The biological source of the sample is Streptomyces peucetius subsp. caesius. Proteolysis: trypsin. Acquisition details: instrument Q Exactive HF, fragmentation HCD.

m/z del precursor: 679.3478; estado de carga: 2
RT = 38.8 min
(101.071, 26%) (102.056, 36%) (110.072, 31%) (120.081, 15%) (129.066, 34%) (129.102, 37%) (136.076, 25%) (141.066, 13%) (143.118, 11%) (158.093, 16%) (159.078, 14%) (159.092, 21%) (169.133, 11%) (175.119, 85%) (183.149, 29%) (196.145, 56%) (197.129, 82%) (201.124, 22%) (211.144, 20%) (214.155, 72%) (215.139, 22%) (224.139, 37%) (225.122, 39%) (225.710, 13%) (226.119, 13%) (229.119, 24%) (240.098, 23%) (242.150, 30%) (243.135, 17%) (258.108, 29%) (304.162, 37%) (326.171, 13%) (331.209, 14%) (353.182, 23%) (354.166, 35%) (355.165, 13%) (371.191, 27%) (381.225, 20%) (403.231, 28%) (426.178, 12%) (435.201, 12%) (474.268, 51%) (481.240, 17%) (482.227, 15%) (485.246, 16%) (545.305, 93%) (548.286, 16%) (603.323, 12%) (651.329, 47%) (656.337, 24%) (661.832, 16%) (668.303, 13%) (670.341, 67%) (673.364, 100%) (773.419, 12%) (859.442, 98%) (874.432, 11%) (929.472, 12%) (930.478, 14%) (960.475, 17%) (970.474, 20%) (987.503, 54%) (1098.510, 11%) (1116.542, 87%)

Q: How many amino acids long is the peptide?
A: A total of 11 residues.

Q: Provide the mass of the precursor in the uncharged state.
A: It comes to 1356.681 Da, via (m/z − 1.00728) × 2.

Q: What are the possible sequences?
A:
1. QLEQWQAAVER 99%

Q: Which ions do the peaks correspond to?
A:
101.071: a1
102.056: imm. E
158.093: y1-NH3
159.092: imm. W
175.119: y1
201.124: internal VE-CO
214.155: a2
215.139: internal LE-CO
224.139: b2-H2O
225.122: b2-NH3
229.119: internal VE
240.098: internal EQ-H2O
242.150: b2
243.135: internal LE
258.108: internal EQ
304.162: y2
353.182: b3-H2O
354.166: b3-NH3
371.191: b3
403.231: y3
474.268: y4
481.240: b4-H2O
482.227: b4-NH3
485.246: y8-H2O 2+
545.305: y5
656.337: y6-NH3
668.303: b5-NH3
670.341: p-H2O 2+
673.364: y6
859.442: y7
970.474: y8-NH3
987.503: y8
1116.542: y9

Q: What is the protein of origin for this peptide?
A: HRDC domain-containing protein (OGH68_29145, A0ABY6IDP8), residues 309 to 319.

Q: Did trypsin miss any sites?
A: It has none.

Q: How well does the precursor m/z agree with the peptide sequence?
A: Since the calculated m/z is 679.3466, the error works out to +1.8 ppm.

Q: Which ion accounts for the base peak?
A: The peak at m/z 673.364 is the ion y6, which here means the last 6 residues (QAAVER), charge 1+.